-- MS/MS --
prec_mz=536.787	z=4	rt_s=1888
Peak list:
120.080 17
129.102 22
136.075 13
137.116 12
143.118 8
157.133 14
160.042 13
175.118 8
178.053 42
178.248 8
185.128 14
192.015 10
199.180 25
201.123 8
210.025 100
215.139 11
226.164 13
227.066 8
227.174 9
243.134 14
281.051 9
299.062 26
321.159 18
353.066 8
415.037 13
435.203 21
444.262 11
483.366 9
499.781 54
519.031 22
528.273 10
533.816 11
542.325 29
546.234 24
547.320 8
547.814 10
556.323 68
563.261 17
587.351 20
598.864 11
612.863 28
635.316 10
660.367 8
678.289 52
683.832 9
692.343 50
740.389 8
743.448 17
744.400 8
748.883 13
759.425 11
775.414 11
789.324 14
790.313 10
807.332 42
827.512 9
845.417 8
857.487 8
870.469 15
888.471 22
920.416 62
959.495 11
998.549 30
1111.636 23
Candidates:
1) LKKLEEEQIILEDQNC[Propionamide]K	moderate, 75%
Measured neutral mass: 2143.119 Da
Peak labels:
- 321.159: y2+
- 435.203: y3+
- 563.261: y4+
- 678.289: y5+
- 807.332: y6+
- 920.416: y7+
- 483.366: b4+
- 998.549: b8+
- 499.781: b8++
- 1111.636: b9+
- 556.323: b9++
- 612.863: b10++
- 129.102: y1-H2O+
- 546.234: y4-NH3+
- 789.324: y6-H2O+
- 547.320: b9-H2O++
- 547.814: b9-NH3++

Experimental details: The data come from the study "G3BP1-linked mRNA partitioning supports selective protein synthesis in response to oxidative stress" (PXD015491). The material is from Homo sapiens. Conditions of this sample: strain: PC-3; material: cells; extract: streptavidin pull-down of APEX-biotinylated proteins; silac mix: light empty-vector APEX control and heavy APEX-G3BP1. Protein digestion was performed with trypsin. The mass spectrometer used was Orbitrap Fusion Lumos, with HCD as the fragmentation method.